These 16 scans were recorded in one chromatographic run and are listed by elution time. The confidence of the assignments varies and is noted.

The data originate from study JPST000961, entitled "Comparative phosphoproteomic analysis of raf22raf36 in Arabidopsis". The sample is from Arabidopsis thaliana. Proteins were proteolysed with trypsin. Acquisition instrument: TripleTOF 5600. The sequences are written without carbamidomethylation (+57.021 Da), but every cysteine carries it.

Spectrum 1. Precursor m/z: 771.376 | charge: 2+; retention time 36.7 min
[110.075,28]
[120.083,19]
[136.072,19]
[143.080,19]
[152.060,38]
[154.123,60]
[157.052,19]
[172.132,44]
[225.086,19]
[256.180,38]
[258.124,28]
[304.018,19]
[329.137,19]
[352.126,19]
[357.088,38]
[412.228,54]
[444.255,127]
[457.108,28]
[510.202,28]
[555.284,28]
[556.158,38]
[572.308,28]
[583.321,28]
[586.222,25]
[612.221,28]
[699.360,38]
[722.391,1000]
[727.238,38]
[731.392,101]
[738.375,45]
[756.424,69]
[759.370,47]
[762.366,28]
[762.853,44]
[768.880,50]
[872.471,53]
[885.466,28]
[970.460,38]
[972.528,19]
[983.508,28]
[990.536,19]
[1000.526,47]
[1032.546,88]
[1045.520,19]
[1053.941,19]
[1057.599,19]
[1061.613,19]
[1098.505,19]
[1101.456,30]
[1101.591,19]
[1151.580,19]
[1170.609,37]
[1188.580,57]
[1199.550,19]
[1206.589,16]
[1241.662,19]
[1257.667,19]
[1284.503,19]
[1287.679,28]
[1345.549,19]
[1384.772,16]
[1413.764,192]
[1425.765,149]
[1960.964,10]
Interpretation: RVSS[Phospho]FEALQPATR
Confidence: good
Lower-ranked matches: RVS[Phospho]SFEALQPATR (speculative)
Positional isomers that this scan does not fully resolve.
Monoisotopic mass: 1540.7399 Da
Explained intensity: 55%
Fragment ions (top candidate): 120.083 is imm F | 256.180 is b2 | 412.228 is b4-H3PO4 | 444.255 is y4 | 510.202 is b4 | 555.284 is y5-NH3 | 572.308 is y5 | 722.391 is prec-H3PO4^2+ | 756.424 is y7 | 759.370 is b7-H3PO4 | 762.366 is prec-H2O^2+ | 762.853 is prec-NH3^2+ | 872.471 is b8-H3PO4 | 885.466 is y8 | 1000.526 is b9-H3PO4 | 1032.546 is y9 | 1098.505 is b9 | 1188.580 is y11-H3PO4 | 1199.550 is y10 | 1287.679 is y12-H3PO4

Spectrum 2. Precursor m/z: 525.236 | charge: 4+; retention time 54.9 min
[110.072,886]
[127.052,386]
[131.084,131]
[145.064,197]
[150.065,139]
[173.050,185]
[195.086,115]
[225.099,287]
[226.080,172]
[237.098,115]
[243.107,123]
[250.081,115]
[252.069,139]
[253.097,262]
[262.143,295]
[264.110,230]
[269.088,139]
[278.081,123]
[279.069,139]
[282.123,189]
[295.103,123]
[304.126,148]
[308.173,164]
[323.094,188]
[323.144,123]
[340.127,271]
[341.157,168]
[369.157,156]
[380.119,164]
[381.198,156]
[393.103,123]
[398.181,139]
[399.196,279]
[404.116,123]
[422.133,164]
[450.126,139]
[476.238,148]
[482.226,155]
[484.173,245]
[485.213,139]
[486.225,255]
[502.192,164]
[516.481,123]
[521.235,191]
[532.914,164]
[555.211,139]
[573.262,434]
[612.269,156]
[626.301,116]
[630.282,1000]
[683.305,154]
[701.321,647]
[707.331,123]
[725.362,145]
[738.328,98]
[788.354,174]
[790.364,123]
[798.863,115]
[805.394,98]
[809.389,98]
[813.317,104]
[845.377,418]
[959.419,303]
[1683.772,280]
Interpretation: GDNQSGSSGHLVNGSAGSSHDK
Confidence: firm
Lower-ranked matches: none close
Monoisotopic mass: 2096.9108 Da
Explained intensity: 57%
Fragment ions: 110.072 is imm H | 195.086 is internal GH | 225.099 is internal SH | 243.107 is internal NQ | 262.143 is y2 | 269.088 is b3-H2O | 308.173 is internal GHL | 340.127 is internal SHD | 399.196 is y3 | 482.226 is y20^4+ | 484.173 is b5-H2O | 486.225 is y4 | 502.192 is b5 | 521.235 is y11-NH3^2+ | 532.914 is y17^3+ | 573.262 is y5 | 612.269 is y6-H2O | 630.282 is y6 | 683.305 is y7-H2O | 701.321 is y7 | 788.354 is y8 | 790.364 is y17-NH3^2+ | 798.863 is y17^2+ | 845.377 is y9 | 959.419 is y10 | 1683.772 is y18

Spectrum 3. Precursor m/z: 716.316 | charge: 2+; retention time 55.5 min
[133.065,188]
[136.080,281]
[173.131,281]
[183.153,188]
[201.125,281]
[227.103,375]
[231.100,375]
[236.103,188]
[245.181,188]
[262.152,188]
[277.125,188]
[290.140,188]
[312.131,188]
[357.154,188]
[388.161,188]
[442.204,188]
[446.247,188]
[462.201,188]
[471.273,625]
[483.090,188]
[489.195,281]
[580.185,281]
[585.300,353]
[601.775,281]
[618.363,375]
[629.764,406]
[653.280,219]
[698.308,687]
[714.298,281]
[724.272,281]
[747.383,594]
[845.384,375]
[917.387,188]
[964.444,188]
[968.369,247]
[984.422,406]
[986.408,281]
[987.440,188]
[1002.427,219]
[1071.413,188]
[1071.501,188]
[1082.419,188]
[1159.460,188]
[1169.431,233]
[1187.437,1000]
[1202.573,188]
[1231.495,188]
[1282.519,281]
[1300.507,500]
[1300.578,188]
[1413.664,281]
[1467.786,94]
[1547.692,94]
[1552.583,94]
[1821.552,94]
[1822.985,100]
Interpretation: TVSGTSSSSS[Phospho]PELI
Confidence: tentative
Lower-ranked matches: TVSGTSSSS[Phospho]SPELI (speculative); TVSGTSSS[Phospho]SSPELI (speculative); TVSGTS[Phospho]SSSSPELI (speculative)
Positional isomers that this scan does not fully resolve.
Fragment ions (top candidate): 173.131 is a2 | 201.125 is b2 | 245.181 is y2 | 471.273 is y4 | 968.369 is y9-H2O | 986.408 is y9 | 1169.431 is b12-H2O | 1187.437 is b12 | 1202.573 is b13-H3PO4 | 1231.495 is y12 | 1282.519 is b13-H2O | 1300.507 is b13

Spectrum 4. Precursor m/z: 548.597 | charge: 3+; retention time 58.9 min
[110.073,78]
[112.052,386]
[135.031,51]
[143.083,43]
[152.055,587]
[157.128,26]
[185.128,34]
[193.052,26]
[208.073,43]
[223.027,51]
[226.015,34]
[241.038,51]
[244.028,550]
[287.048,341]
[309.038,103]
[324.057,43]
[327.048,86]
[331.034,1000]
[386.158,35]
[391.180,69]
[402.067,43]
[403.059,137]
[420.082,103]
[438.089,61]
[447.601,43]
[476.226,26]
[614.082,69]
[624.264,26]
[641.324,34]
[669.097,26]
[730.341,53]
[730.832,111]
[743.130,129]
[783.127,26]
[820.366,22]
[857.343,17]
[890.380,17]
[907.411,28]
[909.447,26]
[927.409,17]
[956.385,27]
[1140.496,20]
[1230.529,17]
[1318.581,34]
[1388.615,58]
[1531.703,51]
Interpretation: IAAAASDHHEHIKDE
Confidence: good
Lower-ranked matches: none close
Monoisotopic mass: 1642.7699 Da
Explained intensity: 8%
Fragment ions: 110.073 is imm H | 185.128 is b2 | 391.180 is y3 | 641.324 is y5 | 730.341 is y13^2+ | 907.411 is y7 | 1140.496 is b11 | 1388.615 is y12

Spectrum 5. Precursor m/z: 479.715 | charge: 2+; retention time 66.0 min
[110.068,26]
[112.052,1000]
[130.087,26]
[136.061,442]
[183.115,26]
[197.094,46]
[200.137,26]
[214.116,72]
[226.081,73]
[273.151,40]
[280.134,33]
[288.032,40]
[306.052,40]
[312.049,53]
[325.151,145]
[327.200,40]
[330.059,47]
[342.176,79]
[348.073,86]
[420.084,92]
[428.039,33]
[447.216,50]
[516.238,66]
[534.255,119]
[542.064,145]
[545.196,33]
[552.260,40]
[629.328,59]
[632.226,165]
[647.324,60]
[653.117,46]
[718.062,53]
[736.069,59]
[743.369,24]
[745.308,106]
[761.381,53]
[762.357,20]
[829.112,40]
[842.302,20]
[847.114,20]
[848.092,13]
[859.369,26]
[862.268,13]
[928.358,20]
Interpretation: VNLSSSS[Phospho]GK
Confidence: tentative
Lower-ranked matches: VNLSSS[Phospho]SGK (speculative); VNLSS[Phospho]SSGK (speculative)
Positional isomers that this scan does not fully resolve.
Fragment ions (top candidate): 130.087 is y1-NH3 | 197.094 is b2-NH3 | 214.116 is b2 | 273.151 is y3-H3PO4 | 327.200 is b3 | 447.216 is y5-H3PO4 | 534.255 is y6-H3PO4 | 545.196 is y5 | 632.226 is y6 | 647.324 is y7-H3PO4 | 745.308 is y7 | 761.381 is y8-H3PO4 | 859.369 is y8

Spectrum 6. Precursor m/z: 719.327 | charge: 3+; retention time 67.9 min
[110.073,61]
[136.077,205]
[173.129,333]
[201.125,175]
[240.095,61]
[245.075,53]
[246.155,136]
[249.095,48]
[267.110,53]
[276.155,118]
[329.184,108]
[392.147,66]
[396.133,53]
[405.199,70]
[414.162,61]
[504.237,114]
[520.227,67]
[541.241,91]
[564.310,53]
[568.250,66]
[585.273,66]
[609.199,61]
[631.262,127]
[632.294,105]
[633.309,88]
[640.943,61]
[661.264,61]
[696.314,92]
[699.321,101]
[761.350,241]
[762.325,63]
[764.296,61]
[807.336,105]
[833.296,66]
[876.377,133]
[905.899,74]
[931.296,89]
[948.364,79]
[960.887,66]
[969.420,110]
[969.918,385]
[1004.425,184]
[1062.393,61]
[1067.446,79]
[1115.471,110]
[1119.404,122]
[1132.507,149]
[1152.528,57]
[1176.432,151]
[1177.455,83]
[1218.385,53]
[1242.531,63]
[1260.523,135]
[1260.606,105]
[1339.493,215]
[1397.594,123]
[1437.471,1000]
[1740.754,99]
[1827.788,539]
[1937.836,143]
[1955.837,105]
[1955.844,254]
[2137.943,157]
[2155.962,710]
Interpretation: SLQSSQQHQQQDEQEEAR
Confidence: firm
Lower-ranked matches: none close
Monoisotopic mass: 2154.9526 Da
Explained intensity: 52%
Fragment ions: 110.073 is imm H | 173.129 is a2 | 201.125 is b2 | 245.075 is internal DE | 246.155 is y2 | 329.184 is b3 | 504.237 is y4 | 568.250 is b10-NH3^2+ | 632.294 is y5 | 761.350 is y6 | 876.377 is y7 | 905.899 is y15-NH3^2+ | 969.420 is y16-H2O^2+ | 969.918 is y16-NH3^2+ | 1004.425 is y8 | 1115.471 is y9-NH3 | 1132.507 is y9 | 1152.528 is b10 | 1242.531 is y10-H2O | 1260.523 is y10 | 1397.594 is y11 | 1740.754 is y14 | 1827.788 is y15 | 1937.836 is y16-H2O | 1955.844 is y16 | 2155.962 is prec

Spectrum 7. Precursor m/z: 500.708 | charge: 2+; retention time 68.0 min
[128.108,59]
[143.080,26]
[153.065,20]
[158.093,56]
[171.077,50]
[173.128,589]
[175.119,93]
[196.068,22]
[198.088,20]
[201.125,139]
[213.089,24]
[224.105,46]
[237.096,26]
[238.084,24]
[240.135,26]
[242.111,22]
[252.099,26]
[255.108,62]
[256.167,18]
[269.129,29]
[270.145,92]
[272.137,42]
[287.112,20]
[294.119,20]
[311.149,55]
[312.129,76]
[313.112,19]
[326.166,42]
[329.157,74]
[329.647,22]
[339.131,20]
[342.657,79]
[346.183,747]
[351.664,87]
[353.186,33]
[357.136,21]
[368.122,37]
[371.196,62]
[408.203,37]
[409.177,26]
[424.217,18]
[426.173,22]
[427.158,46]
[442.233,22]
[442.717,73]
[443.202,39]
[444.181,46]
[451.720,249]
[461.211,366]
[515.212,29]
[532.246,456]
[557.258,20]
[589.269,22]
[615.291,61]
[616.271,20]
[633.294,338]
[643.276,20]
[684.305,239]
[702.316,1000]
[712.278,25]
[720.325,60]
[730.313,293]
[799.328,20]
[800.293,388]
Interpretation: SLS[Phospho]TADGNR
Confidence: firm
Lower-ranked matches: none close
Monoisotopic mass: 999.4023 Da
Explained intensity: 74%
Fragment ions: 158.093 is y1-NH3 | 173.128 is a2 | 175.119 is y1 | 201.125 is b2 | 270.145 is b3-H3PO4 | 272.137 is y2-NH3 | 329.157 is y3-NH3 | 346.183 is y3 | 351.664 is y7-H3PO4^2+ | 368.122 is b3 | 371.196 is b4-H3PO4 | 408.203 is y8-H3PO4^2+ | 442.233 is b5-H3PO4 | 443.202 is y4-H2O | 444.181 is y4-NH3 | 451.720 is prec-H3PO4^2+ | 461.211 is y4 | 532.246 is y5 | 557.258 is b6-H3PO4 | 615.291 is y6-H2O | 616.271 is y6-NH3 | 633.294 is y6 | 702.316 is y7-H3PO4 | 800.293 is y7

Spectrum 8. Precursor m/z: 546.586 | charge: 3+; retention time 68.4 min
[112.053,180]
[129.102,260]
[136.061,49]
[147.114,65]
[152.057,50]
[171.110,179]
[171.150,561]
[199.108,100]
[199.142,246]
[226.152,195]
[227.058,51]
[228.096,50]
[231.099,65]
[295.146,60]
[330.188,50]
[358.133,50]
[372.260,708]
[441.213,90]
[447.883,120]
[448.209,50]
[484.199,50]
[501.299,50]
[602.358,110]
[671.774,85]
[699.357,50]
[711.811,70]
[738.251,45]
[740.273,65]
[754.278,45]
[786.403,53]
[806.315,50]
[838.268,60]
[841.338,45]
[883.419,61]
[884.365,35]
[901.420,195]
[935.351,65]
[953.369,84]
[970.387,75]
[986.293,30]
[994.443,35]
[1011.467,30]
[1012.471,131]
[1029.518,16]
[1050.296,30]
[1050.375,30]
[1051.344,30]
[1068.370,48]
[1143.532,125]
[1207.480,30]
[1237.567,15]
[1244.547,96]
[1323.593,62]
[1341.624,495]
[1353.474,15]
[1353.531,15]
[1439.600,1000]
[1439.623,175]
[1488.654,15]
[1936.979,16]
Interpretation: VVPTNQDS[Phospho]DTEPKK
Confidence: good
Lower-ranked matches: VVPTNQDSDT[Phospho]EPKK (speculative)
Positional isomers that this scan does not fully resolve.
Monoisotopic mass: 1636.7345 Da
Explained intensity: 67%
Fragment ions (top candidate): 129.102 is y1-H2O | 147.114 is y1 | 171.110 is internal PT-CO | 171.150 is a2 | 199.108 is internal PT | 199.142 is b2 | 226.152 is internal PK | 358.133 is internal NQD | 372.260 is y3 | 501.299 is y4 | 602.358 is y5 | 671.774 is y11^2+ | 699.357 is y6-H2O | 786.403 is y7-H3PO4 | 884.365 is y7 | 901.420 is y8-H3PO4 | 1143.532 is y10-H3PO4 | 1244.547 is y11-H3PO4 | 1341.624 is y12-H3PO4 | 1439.600 is y12

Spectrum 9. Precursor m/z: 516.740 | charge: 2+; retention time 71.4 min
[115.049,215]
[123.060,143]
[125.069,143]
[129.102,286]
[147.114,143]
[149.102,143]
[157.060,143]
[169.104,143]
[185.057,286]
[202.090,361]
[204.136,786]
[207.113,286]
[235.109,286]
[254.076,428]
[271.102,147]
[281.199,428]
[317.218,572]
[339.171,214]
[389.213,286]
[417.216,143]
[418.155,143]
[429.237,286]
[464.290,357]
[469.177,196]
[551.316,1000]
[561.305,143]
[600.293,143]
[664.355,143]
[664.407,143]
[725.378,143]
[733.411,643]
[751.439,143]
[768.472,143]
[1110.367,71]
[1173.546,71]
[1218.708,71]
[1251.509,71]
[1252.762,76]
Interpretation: S[Phospho]NSLSFLGK
Confidence: good
Lower-ranked matches: SNS[Phospho]LSFLGK (speculative)
Positional isomers that this scan does not fully resolve.
Monoisotopic mass: 1031.4689 Da
Explained intensity: 43%
Fragment ions (top candidate): 129.102 is y1-H2O | 147.114 is y1 | 204.136 is y2 | 207.113 is internal SF-CO | 235.109 is internal SF | 271.102 is b3-H3PO4 | 317.218 is y3 | 464.290 is y4 | 551.316 is y5 | 664.407 is y6 | 751.439 is y7

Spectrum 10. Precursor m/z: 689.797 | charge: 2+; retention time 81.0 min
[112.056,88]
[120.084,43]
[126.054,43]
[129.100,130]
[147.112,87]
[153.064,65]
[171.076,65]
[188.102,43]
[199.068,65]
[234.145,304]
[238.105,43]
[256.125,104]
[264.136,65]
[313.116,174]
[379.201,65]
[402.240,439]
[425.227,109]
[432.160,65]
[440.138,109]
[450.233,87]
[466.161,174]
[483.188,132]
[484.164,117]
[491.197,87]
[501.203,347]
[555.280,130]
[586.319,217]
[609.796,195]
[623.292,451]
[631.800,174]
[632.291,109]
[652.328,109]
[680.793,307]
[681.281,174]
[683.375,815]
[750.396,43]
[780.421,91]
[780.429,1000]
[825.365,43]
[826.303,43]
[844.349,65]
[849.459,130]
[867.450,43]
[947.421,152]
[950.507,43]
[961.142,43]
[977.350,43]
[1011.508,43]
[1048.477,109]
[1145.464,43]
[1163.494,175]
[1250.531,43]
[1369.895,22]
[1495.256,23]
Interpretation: QSDTS[Phospho]PPPSPASK
Confidence: firm
Lower-ranked matches: none close
Monoisotopic mass: 1377.5813 Da
Explained intensity: 50%
Fragment ions: 147.112 is y1 | 188.102 is a2 | 199.068 is b2-NH3 | 234.145 is y2 | 313.116 is b3-H2O | 402.240 is y4 | 425.227 is y9-H3PO4^2+ | 450.233 is internal PPSPA | 501.203 is b5-H3PO4 | 586.319 is y6 | 680.793 is prec-H2O^2+ | 681.281 is prec-NH3^2+ | 683.375 is y7 | 780.421 is y8 | 849.459 is y9-H3PO4 | 947.421 is y9 | 950.507 is y10-H3PO4 | 977.350 is b9 | 1048.477 is y10 | 1145.464 is b11 | 1163.494 is y11 | 1250.531 is y12

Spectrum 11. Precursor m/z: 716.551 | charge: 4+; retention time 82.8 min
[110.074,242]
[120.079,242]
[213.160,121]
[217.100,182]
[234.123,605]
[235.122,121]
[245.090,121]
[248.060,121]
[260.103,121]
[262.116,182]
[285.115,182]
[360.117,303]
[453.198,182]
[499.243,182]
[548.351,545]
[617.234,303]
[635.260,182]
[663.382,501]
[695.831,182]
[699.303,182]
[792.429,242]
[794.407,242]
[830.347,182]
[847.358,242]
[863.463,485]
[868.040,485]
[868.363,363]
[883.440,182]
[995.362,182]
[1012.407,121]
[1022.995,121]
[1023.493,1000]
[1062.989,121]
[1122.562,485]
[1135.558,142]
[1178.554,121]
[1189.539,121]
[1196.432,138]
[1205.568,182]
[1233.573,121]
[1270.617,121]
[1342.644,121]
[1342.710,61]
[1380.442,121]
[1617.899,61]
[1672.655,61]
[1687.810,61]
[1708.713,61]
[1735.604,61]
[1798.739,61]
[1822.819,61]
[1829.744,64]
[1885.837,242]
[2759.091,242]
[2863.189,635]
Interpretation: NFDDTM[Oxidation]THGGYSDHM[Oxidation]VCAEDFIIR
Confidence: good
Lower-ranked matches: none close
Monoisotopic mass: 2862.1684 Da
Explained intensity: 50%
Fragment ions: 120.079 is imm F | 234.123 is a2 | 245.090 is b2-NH3 | 262.116 is b2 | 360.117 is b3-NH3 | 548.351 is y4 | 663.382 is y5 | 792.429 is y6 | 863.463 is y7 | 868.040 is y22^3+ | 1023.493 is y8 | 1122.562 is y9 | 1885.837 is y16 | 2863.189 is prec

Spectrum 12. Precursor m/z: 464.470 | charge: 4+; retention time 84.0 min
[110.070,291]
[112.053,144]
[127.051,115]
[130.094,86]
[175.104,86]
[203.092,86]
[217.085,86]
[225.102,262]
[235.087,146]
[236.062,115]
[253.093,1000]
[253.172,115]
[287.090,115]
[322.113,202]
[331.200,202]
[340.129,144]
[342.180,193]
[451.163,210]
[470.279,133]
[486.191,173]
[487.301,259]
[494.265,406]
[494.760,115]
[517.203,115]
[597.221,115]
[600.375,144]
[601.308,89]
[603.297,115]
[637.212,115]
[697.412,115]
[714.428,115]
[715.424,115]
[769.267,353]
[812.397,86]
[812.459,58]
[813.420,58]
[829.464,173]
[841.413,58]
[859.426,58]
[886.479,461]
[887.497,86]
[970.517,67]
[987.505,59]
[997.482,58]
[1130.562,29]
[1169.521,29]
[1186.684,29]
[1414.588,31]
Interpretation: DHSEQGDVTGDNIRPSK
Confidence: firm
Lower-ranked matches: none close
Monoisotopic mass: 1853.8504 Da
Explained intensity: 69%
Fragment ions: 110.070 is imm H | 127.051 is b2^2+ | 225.102 is a2 | 235.087 is b4^2+ | 253.093 is b2 | 322.113 is b3-H2O | 331.200 is y3 | 340.129 is b3 | 451.163 is b4-H2O | 470.279 is y4-NH3 | 487.301 is y4 | 494.265 is y9^2+ | 597.221 is b5 | 600.375 is y5 | 601.308 is y11^2+ | 637.212 is b6-NH3 | 697.412 is y6-NH3 | 714.428 is y6 | 769.267 is b7 | 829.464 is y7 | 886.479 is y8 | 987.505 is y9

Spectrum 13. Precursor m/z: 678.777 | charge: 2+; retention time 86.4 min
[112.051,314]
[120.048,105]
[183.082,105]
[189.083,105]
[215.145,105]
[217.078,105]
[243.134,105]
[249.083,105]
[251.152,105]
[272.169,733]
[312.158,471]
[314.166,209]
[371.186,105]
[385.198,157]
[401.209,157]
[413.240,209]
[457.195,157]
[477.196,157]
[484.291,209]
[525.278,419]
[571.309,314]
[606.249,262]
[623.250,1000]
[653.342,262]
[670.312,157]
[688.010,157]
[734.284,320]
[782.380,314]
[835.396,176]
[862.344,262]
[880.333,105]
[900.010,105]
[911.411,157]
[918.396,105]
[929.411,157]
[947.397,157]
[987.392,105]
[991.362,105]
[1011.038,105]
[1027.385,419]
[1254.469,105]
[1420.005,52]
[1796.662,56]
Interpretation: DTIM[Oxidation]EQPSS[Phospho]PR
Confidence: good
Lower-ranked matches: none close
Monoisotopic mass: 1355.5428 Da
Explained intensity: 58%
Fragment ions: 189.083 is a2 | 217.078 is b2 | 272.169 is y2 | 312.158 is b3-H2O | 477.196 is b4 | 525.278 is y5-H3PO4 | 606.249 is b5 | 623.250 is y5 | 653.342 is y6-H3PO4 | 734.284 is y6-NH3 | 782.380 is y7-H3PO4 | 862.344 is y7-H2O | 880.333 is y7 | 918.396 is b8 | 929.411 is y8-H3PO4 | 987.392 is b9-H3PO4 | 1027.385 is y8

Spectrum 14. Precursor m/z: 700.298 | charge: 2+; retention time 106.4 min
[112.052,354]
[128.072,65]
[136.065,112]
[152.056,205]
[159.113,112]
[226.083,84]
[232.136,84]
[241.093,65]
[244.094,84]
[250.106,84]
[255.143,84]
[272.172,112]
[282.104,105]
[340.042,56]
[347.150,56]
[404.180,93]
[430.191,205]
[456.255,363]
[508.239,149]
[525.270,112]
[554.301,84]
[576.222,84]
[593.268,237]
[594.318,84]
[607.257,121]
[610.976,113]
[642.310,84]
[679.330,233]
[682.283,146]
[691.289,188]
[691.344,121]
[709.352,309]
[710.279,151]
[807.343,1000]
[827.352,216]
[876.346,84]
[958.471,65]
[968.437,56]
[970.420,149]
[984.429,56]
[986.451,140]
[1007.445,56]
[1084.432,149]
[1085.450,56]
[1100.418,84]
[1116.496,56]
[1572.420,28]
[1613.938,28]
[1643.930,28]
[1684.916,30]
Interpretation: SVENYPSS[Phospho]PSPR
Confidence: good
Lower-ranked matches: none close
Monoisotopic mass: 1398.5817 Da
Explained intensity: 52%
Fragment ions: 159.113 is a2 | 226.083 is internal EN-H2O | 244.094 is internal EN | 255.143 is y2-NH3 | 272.172 is y2 | 404.180 is y7^2+ | 430.191 is b4 | 456.255 is y4 | 525.270 is y5-H3PO4 | 576.222 is b5-NH3 | 607.257 is y10^2+ | 691.289 is prec-H2O^2+ | 709.352 is y7-H3PO4 | 710.279 is y6 | 807.343 is y7 | 970.420 is y8 | 986.451 is y9-H3PO4 | 1084.432 is y9

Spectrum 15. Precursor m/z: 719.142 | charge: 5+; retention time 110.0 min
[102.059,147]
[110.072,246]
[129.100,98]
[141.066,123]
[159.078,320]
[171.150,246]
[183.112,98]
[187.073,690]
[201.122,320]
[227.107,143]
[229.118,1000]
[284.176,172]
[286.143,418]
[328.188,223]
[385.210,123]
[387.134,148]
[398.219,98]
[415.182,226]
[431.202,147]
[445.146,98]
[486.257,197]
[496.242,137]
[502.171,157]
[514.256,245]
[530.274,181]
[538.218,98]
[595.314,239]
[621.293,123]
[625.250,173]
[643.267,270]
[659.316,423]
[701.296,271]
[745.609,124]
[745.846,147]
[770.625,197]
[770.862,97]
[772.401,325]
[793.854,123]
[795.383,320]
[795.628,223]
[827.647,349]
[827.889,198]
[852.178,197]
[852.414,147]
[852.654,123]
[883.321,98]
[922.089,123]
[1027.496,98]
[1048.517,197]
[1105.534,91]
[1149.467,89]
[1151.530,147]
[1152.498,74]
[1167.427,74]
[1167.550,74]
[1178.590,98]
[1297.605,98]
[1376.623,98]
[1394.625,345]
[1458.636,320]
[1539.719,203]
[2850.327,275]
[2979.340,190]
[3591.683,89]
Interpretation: GEVEVVESEGEDHVFHLLKPECDNAIEVM[Oxidation]HK
Confidence: good
Lower-ranked matches: none close
Monoisotopic mass: 3590.6657 Da
Explained intensity: 44%
Fragment ions: 110.072 is imm H | 159.078 is a2 | 187.073 is b2 | 284.176 is y2 | 286.143 is b3 | 328.188 is internal VEV | 387.134 is internal PEC | 398.219 is internal FHL | 415.182 is b4 | 431.202 is y3 | 486.257 is a5 | 496.242 is b5-H2O | 514.256 is b5 | 530.274 is y4 | 595.314 is b6-H2O | 659.316 is y5 | 772.401 is y6 | 793.854 is y13^2+ | 1458.636 is y12 | 1539.719 is y26^2+ | 2850.327 is y24 | 2979.340 is y25 | 3591.683 is prec

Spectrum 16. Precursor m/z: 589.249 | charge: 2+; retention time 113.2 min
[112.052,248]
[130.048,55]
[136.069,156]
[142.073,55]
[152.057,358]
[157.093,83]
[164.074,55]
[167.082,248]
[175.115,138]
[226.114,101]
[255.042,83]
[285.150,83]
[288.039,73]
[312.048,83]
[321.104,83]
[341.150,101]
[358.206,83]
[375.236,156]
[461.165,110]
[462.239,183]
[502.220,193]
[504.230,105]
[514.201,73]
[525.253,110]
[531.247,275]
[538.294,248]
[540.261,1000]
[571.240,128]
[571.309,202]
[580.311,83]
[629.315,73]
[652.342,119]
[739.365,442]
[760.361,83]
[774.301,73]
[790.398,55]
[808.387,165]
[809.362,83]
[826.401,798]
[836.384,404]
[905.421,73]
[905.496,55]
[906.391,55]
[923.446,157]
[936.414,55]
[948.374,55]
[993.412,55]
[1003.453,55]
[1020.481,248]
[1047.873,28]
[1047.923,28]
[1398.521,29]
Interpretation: SS[Phospho]PSSNYSLR
Confidence: good
Lower-ranked matches: S[Phospho]SPSSNYSLR (speculative)
Positional isomers that this scan does not fully resolve.
Monoisotopic mass: 1176.4812 Da
Explained intensity: 43%
Fragment ions (top candidate): 255.042 is b2 | 341.150 is b4-H3PO4 | 358.206 is y3-NH3 | 375.236 is y3 | 462.239 is y8^2+ | 538.294 is y4 | 540.261 is prec-H3PO4^2+ | 652.342 is y5 | 739.365 is y6 | 808.387 is y7-H2O | 826.401 is y7 | 923.446 is y8